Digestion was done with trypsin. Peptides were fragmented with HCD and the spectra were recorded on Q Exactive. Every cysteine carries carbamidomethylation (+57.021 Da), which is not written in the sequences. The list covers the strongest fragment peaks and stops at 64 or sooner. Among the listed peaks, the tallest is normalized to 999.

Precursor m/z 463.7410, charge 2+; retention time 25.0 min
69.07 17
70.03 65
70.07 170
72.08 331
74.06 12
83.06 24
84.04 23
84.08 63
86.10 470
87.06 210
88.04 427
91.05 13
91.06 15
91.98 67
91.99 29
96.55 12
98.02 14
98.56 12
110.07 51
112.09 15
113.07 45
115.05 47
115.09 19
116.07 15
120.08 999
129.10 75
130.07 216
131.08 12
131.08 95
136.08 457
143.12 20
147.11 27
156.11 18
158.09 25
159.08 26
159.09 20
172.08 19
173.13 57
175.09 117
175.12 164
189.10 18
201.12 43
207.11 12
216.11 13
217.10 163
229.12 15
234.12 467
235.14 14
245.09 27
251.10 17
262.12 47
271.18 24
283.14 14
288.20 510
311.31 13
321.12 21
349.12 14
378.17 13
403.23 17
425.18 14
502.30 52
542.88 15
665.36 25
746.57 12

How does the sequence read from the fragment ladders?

The precursor's neutral mass is 925.467 Da, given m/z 463.7410 and charge 2+.

Reading from the C-terminal end, the y series starts at water plus a proton (19.018):
y1 175.12: +156.10 = R
y2 288.20: +113.08 = L/I
y3 403.23: +115.03 = D
y4 502.30: +99.07 = V
y5 665.36: +163.06 = Y
Subtracting the last y ion from MH+: 261.11 = a gap that fits F + N (order open)

For the b series, read from the N-terminus and start from a proton (1.007):
b2 262.12: +261.11 = a gap that fits F + N (order open)
b3 425.18: +163.06 = Y

Partial sequence: <gap 261.11>YVDLR. Mass does not tell L from I, so L stands for either.

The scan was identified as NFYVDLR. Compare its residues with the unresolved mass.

NF weighs 261.111, for the gap of 261.11.
The whole peptide comes to 925.466 Da, against 925.467 measured.

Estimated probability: 0.95
Identified fragments:
m/z 175.12: y1
m/z 288.20: y2
m/z 403.23: y3
m/z 502.30: y4
m/z 665.36: y5
m/z 262.12: b2
m/z 425.18: b3
m/z 158.09: y1-NH3
m/z 271.18: y2-NH3
m/z 245.09: b2-NH3
m/z 87.06: a1
m/z 234.12: a2
m/z 201.12: int(DL-CO)
m/z 229.12: int(DL)
m/z 378.17: int(YVD)
m/z 72.08: immonium V
m/z 86.10: immonium L/I
m/z 88.04: immonium D
m/z 112.09: immonium R-NH3
m/z 120.08: immonium F
m/z 136.08: immonium Y